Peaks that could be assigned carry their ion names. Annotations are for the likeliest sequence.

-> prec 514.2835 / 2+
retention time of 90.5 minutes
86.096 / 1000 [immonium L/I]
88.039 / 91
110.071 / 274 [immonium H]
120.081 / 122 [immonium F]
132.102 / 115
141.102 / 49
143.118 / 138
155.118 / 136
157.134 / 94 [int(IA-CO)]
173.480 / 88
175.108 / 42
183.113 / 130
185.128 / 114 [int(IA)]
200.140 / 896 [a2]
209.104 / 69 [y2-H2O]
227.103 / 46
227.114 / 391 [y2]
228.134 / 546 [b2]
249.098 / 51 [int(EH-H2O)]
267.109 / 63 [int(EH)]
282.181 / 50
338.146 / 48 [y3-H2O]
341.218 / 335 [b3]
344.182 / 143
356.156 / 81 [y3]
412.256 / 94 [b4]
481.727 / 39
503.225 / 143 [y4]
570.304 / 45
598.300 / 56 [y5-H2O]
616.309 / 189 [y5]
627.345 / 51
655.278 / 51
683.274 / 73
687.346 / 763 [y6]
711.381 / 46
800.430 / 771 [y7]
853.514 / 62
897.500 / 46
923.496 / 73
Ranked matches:
1. NLIALFEHA | almost certain
Theoretical neutral mass: 1026.5498 Da
Cleavages seen: 6 of 8
From protein: Mitogen-activated protein kinase kinase kinase kinase 5 (MAP4K5, Q9Y4K4)
Order not shown by the fragments: N1-L2, H8-A9

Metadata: The sample analysed here came from Homo sapiens. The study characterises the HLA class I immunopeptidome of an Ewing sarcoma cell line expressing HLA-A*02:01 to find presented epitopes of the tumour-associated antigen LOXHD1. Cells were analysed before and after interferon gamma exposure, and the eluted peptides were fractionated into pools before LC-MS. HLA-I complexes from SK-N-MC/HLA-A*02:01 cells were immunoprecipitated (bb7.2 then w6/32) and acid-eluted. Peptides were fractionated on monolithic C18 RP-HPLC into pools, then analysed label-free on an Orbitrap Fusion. Sample details: run type: fraction series; strain: SK-N-MC expressing HLA-A*02:01; material: cells; health: Ewing sarcoma; treatment: interferon gamma; dose: 100 IU/mL; time: 24 h; extract: HLA class I peptides (bb7.2 immunoprecipitation); fraction: 2. Protease: none. Setup: Orbitrap Fusion, HCD.